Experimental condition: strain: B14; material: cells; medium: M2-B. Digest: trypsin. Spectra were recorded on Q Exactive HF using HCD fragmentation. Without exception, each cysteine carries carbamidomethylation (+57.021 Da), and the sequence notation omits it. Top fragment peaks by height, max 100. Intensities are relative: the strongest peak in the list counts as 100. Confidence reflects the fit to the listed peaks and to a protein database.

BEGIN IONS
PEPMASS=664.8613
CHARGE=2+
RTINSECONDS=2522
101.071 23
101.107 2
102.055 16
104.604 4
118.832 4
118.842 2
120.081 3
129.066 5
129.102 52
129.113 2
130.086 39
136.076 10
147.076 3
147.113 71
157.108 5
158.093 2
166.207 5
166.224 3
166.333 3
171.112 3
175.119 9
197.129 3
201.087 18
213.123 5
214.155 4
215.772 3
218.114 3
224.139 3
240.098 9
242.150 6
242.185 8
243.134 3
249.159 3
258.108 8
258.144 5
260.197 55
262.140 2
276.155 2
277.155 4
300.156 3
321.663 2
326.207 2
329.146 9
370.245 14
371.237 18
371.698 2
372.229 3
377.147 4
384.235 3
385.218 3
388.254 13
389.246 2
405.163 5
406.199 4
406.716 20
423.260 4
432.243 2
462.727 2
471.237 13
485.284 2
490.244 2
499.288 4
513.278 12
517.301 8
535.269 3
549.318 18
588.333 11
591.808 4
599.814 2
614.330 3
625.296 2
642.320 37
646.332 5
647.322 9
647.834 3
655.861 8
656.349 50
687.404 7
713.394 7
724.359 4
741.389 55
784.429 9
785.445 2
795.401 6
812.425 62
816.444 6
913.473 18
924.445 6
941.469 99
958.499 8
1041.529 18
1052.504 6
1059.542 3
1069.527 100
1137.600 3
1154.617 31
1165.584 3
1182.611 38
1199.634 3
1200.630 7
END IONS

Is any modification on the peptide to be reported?
No, none.

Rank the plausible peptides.
RINEEVAEQLK (0.99)

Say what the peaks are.
- Q immonium, 101.071
- K immonium, 101.107
- E immonium, 102.055
- y1-H2O, 129.102
- a1, 129.113
- y1-NH3, 130.086
- y1, 147.113
- int VA, 171.112
- int AE, 201.087
- int QL-CO, 214.155
- int EQ-H2O, 240.098
- int QL, 242.150
- y2-H2O, 242.185
- int EQ, 258.108
- y2, 260.197
- int EVA, 300.156
- b5^2+, 321.663
- int AEQ, 329.146
- y3-H2O, 370.245
- b3, 384.235
- y3, 388.254
- b7^2+, 406.716
- b8-NH3^2+, 462.727
- b8^2+, 471.237
- a4, 485.284
- y4-H2O, 499.288
- b4, 513.278
- y4, 517.301
- b9^2+, 535.269
- y5, 588.333
- b10^2+, 591.808
- a5, 614.330
- b5-NH3, 625.296
- b5, 642.320
- prec-H2O^2+, 655.861
- prec-NH3^2+, 656.349
- y6, 687.404
- a6, 713.394
- b6-NH3, 724.359
- b6, 741.389
- a7, 784.429
- b7-NH3, 795.401
- b7, 812.425
- y7, 816.444
- a8, 913.473
- b8-NH3, 924.445
- b8, 941.469
- y9-H2O, 1041.529
- b9-NH3, 1052.504
- b9, 1069.527
- a10, 1154.617
- b10-NH3, 1165.584
- b10, 1182.611

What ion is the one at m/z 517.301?
The ion at m/z 517.301 is y4, corresponding to the last 4 residues (EQLK), charge 1+.

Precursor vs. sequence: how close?
With a calculated m/z of 664.8621, the error comes to -1.2 ppm.

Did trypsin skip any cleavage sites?
Missed cleavages: 1; C-terminal to R1.